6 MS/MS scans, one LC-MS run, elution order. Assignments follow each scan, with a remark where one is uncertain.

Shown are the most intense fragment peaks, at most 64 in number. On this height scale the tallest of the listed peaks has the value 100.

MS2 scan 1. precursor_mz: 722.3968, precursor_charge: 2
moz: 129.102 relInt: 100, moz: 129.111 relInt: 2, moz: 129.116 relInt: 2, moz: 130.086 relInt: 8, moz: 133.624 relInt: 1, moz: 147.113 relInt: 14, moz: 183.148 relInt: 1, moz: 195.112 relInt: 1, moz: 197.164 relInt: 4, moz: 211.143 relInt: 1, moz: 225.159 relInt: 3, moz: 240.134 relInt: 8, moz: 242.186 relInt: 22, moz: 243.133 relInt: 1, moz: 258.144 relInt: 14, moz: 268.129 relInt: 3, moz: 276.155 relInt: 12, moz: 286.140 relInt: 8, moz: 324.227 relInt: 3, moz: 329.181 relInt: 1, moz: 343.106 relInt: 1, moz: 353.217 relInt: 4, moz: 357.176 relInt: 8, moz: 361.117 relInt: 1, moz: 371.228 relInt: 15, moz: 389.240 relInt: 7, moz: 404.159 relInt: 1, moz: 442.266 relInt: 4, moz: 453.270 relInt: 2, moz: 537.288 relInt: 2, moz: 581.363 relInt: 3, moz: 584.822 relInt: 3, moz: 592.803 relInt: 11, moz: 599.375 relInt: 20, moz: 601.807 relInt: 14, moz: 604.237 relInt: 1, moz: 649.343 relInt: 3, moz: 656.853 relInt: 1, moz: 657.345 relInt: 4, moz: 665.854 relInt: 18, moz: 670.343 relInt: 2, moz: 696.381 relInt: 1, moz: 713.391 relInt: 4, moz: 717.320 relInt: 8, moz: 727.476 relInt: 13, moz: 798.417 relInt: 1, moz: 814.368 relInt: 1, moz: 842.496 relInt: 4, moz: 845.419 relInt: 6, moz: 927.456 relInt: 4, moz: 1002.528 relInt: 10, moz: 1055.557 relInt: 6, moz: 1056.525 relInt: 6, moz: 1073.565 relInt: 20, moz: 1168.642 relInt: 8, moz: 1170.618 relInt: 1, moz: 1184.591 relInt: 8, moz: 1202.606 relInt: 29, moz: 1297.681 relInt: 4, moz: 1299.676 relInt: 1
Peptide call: LEKLGC(cam)EPKLEK
Conf.: 90%
Close rivals: -
Chemical formula: C63H110N16O20S
Monoisotopic mass: 1442.7803 Da
Precursor error: -0.9 ppm
Matched intensity: 53%
Assignments:
129.102 → y1-H2O
130.086 → y1-NH3
147.113 → y1
243.133 → b2
258.144 → y2-H2O
276.155 → y2
353.217 → b3-H2O
371.228 → b3
389.240 → y3
537.288 → y9++
584.822 → b10++
649.343 → b11++
656.853 → y11-H2O++
657.345 → y11-NH3++
665.854 → y11++
713.391 → parent-H2O++
927.456 → b8
1055.557 → b9
1073.565 → y9
1168.642 → b10
1297.681 → b11

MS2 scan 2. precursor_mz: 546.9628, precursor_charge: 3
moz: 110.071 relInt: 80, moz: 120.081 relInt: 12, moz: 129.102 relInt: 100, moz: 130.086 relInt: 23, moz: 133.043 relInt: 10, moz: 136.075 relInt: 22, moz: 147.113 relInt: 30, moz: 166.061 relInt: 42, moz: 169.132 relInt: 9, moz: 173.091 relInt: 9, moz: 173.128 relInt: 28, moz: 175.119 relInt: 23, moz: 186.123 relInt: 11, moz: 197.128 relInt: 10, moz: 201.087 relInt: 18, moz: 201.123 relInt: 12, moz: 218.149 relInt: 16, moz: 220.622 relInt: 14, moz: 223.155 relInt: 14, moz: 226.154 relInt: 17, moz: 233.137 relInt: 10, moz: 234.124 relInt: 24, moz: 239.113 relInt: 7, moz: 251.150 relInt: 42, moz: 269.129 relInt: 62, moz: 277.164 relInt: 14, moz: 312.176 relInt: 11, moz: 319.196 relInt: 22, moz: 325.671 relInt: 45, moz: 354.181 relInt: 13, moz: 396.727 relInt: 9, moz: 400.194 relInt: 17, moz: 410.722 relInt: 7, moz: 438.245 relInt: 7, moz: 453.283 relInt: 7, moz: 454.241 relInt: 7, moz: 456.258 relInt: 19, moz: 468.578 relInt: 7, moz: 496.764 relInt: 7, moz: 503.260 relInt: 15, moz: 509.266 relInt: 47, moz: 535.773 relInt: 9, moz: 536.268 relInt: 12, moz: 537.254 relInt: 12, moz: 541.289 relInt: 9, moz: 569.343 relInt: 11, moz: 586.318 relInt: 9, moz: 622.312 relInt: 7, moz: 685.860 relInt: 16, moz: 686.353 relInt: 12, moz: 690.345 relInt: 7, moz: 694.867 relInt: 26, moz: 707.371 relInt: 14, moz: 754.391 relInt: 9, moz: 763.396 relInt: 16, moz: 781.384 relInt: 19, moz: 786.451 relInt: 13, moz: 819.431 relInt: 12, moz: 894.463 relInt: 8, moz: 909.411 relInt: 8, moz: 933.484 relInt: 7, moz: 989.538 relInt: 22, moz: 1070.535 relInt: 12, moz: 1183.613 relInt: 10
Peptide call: IHQRN(deam)GLSYLHTAK
Conf.: 98%
Close rivals: -
Chemical formula: C72H115N23O21
Monoisotopic mass: 1637.8638 Da
Precursor error: +1.7 ppm
Matched intensity: 62%
Assignments:
110.071 → imm(H)
129.102 → y1-H2O
130.086 → y1-NH3
136.075 → imm(Y)
147.113 → y1
173.091 → TA internal
201.123 → y2-NH3
218.149 → y2
223.155 → a2
233.137 → b2-H2O
239.113 → HT internal
251.150 → b2
319.196 → y3
325.671 → b5++
354.181 → b6++
400.194 → QRN(deam) internal
410.722 → b7++
438.245 → y4-H2O
454.241 → b8++
456.258 → y4
509.266 → y13+++
535.773 → b9++
537.254 → HQRN(deam) internal
541.289 → parent-NH3+++
569.343 → y5
685.860 → y12-H2O++
686.353 → y12-NH3++
694.867 → y12++
754.391 → y13-H2O++
763.396 → y13++
819.431 → y7
989.538 → y9
1070.535 → b9
1183.613 → b10

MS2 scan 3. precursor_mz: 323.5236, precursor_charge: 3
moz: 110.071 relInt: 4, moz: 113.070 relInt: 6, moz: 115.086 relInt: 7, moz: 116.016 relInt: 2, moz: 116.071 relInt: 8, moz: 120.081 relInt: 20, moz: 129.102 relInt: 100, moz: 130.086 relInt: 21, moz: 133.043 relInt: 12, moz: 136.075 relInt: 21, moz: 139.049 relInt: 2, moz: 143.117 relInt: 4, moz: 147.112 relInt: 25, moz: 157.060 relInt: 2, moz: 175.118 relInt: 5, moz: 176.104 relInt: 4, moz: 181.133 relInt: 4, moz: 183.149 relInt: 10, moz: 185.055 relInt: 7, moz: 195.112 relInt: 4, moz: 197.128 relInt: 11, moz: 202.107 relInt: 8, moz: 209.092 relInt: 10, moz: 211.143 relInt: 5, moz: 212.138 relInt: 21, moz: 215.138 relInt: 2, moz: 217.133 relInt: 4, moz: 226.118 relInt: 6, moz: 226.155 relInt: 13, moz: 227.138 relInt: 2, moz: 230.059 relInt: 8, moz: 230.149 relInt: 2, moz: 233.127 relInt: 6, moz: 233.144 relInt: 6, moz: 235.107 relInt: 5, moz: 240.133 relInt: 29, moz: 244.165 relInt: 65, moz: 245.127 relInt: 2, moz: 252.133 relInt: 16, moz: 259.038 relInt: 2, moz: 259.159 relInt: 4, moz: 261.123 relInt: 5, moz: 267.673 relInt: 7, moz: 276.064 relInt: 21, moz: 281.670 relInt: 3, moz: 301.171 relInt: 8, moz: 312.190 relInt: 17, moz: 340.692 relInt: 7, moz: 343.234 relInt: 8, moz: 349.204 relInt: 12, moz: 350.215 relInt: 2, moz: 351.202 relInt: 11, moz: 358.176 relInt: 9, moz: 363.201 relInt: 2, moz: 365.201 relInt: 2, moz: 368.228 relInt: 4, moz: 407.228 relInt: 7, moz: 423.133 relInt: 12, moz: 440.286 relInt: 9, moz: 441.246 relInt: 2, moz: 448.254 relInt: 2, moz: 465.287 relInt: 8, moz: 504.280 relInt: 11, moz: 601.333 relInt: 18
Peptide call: (+26)-VNKPPYPK
Conf.: 85%
Close rivals: -
Monoisotopic mass: 967.5491 Da
Precursor error: -0.1 ppm
Matched intensity: 56%
Assignments:
129.102 → y1-H2O
130.086 → y1-NH3
136.075 → imm(Y)
147.112 → y1
176.104 → b3-NH3++
212.138 → a2
226.155 → y2-H2O
227.138 → y2-NH3
233.144 → b4++
240.133 → b2
244.165 → y2
281.670 → b5++
301.171 → y5++
350.215 → b3-H2O
351.202 → b3-NH3
358.176 → PPY internal
363.201 → b6++
368.228 → b3
407.228 → y3
448.254 → b4-NH3
504.280 → y4
601.333 → y5

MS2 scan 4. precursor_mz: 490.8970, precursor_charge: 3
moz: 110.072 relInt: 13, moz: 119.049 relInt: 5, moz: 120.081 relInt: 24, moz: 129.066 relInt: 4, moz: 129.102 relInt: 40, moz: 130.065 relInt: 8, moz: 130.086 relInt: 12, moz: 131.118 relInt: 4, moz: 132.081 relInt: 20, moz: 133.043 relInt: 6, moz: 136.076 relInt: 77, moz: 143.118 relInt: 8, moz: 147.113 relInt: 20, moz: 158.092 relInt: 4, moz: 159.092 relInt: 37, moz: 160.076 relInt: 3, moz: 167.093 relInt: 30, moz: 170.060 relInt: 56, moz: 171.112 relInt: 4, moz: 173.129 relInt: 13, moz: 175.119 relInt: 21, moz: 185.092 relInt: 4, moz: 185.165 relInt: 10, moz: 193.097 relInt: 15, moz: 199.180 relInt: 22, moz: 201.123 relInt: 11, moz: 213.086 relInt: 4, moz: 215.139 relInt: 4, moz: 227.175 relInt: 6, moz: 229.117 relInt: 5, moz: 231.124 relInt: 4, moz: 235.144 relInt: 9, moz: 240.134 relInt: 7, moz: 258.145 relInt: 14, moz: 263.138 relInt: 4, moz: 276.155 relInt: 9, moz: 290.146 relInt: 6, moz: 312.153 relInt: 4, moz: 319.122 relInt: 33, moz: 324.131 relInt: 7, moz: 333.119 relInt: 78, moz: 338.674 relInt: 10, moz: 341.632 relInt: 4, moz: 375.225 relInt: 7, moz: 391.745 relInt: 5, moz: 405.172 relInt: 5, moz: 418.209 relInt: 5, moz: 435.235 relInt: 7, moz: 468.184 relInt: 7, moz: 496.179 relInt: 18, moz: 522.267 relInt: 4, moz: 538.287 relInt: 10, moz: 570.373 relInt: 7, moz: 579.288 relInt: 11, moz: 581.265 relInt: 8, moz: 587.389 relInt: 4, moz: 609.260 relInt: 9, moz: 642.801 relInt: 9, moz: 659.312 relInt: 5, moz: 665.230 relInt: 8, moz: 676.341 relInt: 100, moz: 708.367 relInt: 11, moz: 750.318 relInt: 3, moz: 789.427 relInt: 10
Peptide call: WGDEH(cam)IPGSPYR
Conf.: 60%
Close rivals: WGDE(cam)HIPGSPYR (5%)
The doubt is over which residue is modified.
Assignments for the leading candidate:
110.072 → imm(H)
136.076 → imm(Y)
158.092 → y1-NH3
159.092 → imm(W)
175.119 → y1
290.146 → y5++
338.674 → y6++
341.632 → b5++
418.209 → y3-NH3
435.235 → y3
496.179 → GDEH(cam) internal
522.267 → y4
579.288 → y5
642.801 → y11++
659.312 → y6-NH3
676.341 → y6
789.427 → y7

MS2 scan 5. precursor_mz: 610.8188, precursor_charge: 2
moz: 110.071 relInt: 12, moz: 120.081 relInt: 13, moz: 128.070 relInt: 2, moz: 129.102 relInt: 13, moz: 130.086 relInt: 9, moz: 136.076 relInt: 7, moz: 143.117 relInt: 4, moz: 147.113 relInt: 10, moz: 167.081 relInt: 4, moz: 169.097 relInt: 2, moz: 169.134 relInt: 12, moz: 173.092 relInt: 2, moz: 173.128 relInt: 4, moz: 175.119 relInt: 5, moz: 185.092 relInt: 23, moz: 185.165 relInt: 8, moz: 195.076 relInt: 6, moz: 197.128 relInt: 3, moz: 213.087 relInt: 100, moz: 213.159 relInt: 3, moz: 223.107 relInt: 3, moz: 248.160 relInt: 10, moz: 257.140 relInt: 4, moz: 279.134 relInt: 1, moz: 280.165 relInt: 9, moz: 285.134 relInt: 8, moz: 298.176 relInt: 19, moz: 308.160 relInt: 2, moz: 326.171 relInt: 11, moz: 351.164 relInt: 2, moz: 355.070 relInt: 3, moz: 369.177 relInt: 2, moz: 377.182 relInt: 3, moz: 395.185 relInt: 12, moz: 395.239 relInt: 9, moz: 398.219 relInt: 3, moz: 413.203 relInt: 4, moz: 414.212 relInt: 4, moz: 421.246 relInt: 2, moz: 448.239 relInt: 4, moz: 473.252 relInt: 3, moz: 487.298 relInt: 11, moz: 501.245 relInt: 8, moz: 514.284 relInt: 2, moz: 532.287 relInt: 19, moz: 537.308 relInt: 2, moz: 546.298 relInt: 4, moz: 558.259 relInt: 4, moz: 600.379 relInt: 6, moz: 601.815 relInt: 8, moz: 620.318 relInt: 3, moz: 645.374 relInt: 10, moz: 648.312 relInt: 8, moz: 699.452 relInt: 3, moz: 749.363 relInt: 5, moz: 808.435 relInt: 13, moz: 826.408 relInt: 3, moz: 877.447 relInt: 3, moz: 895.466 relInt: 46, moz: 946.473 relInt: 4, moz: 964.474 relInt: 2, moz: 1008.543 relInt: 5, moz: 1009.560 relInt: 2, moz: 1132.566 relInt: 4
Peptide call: (+26)-EGISYLHFTK
Conf.: 60%
Close rivals: -
Assignments:
110.071 → imm(H)
120.081 → imm(F)
128.070 → a1
129.102 → y1-H2O
130.086 → y1-NH3
136.076 → imm(Y)
147.113 → y1
185.092 → a2
195.076 → b2-H2O
213.087 → b2
248.160 → y2
257.140 → HF-CO internal
285.134 → HF internal
298.176 → a3
308.160 → b3-H2O
326.171 → b3
398.219 → LHF internal
413.203 → b4
414.212 → YLH internal
448.239 → y7++
501.245 → SYLH internal
532.287 → y4
558.259 → b5-H2O
601.815 → parent-H2O++
645.374 → y5
808.435 → y6
826.408 → b7
895.466 → y7
1008.543 → y8

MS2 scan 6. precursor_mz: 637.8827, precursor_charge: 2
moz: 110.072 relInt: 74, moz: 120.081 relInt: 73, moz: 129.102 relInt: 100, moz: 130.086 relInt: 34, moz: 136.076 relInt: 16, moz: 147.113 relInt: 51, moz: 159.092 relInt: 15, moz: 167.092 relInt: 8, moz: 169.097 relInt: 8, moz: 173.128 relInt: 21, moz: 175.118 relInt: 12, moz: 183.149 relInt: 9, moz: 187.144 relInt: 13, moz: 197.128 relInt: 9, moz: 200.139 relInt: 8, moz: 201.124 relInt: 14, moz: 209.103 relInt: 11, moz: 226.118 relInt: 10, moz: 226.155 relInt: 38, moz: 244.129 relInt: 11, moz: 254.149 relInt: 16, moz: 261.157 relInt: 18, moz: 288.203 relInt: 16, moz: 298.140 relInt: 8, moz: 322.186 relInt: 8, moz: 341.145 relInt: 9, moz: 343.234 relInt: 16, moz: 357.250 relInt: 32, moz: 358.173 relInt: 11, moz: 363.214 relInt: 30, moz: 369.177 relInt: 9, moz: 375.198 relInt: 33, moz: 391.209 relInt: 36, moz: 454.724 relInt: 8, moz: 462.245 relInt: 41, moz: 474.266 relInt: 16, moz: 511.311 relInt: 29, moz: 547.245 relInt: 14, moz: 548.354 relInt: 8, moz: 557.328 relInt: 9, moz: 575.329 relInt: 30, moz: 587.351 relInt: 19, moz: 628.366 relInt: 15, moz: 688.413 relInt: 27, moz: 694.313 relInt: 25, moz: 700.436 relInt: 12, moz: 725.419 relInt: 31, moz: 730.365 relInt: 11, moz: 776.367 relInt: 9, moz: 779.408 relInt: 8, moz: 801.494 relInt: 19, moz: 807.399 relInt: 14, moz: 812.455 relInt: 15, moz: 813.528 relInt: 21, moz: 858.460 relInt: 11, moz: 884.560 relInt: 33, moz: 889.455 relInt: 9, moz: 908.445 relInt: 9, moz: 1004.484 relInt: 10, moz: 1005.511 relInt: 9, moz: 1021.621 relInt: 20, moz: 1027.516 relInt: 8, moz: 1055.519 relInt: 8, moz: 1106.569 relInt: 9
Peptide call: (+26)-NLHALILVNNK
Conf.: 90%
Close rivals: -
Monoisotopic mass: 1273.7507 Da
Precursor error: +0.2 ppm
Matched intensity: 56%
Assignments:
110.072 → imm(H)
129.102 → y1-H2O
130.086 → y1-NH3
147.113 → y1
209.103 → HA internal
226.155 → a2
244.129 → y2-NH3
254.149 → b2
261.157 → y2
322.186 → LHA internal
358.173 → y3-NH3
363.214 → a3
375.198 → y3
391.209 → b3
462.245 → b4
474.266 → y4
511.311 → y9++
575.329 → b5
587.351 → y5
688.413 → b6
700.436 → y6
801.494 → b7
884.560 → y8
1021.621 → y9

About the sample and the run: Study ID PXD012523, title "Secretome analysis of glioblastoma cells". The sample originates from Homo sapiens. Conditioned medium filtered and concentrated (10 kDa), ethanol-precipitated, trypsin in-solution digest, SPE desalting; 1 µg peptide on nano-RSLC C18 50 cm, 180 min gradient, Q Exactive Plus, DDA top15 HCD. For digestion, trypsin was used. Ions fragmented via HCD.